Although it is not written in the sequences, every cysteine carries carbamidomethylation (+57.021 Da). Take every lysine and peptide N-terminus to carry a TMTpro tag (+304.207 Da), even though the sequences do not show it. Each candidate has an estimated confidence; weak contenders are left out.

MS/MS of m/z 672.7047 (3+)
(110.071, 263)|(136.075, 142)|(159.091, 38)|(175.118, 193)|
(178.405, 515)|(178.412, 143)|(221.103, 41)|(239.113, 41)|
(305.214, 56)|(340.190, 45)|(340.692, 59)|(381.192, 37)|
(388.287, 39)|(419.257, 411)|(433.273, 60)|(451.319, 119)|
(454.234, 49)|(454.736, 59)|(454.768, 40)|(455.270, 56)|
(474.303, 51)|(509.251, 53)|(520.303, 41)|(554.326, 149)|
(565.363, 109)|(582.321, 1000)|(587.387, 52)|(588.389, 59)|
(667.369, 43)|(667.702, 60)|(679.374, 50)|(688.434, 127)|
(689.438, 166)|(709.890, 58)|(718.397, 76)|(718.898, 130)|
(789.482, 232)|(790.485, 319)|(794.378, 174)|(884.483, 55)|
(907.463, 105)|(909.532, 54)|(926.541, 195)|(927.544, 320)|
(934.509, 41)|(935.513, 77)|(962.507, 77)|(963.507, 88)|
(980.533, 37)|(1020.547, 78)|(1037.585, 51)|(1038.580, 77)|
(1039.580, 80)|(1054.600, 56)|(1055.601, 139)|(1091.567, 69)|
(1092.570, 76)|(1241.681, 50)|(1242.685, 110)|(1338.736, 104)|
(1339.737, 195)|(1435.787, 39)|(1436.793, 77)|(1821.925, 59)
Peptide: NYPPWQHTTLSVLR (prob. 99%)
Modified residues: only the fixed ones | Chemical formula: C87[13C]7H143N23[15N]2O24 | Theoretical neutral mass: 2015.0913 Da | Error: +0.5 ppm | Bond coverage: 10 of 13 | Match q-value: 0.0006 | Source protein: Leucine--tRNA ligase, cytoplasmic (LARS1, Q9P2J5) | Residues: 943-956
Explained peaks:
immonium H 110.071
immonium Y 136.075
immonium W 159.091
y1+ 175.118
int HT-H2O 221.103
int HT 239.113
tag ion 305.214
int PPW 381.192
b1+ 419.257
y8-H2O++ 454.768
y4+ 474.303
int PPWQ 509.251
a2+ 554.326
b2+ 582.321
y5+ 587.387
b3+ 679.374
y6+ 688.434
y7+ 789.482
y8+ 926.541
a5+ 934.509
b5+ 962.507
b5+ isotope 963.507
y9+ 1054.600

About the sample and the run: The sample comes from Homo sapiens. Proteolytic enzyme: trypsin. Fragmentation by HCD; spectra measured on Orbitrap Fusion Lumos.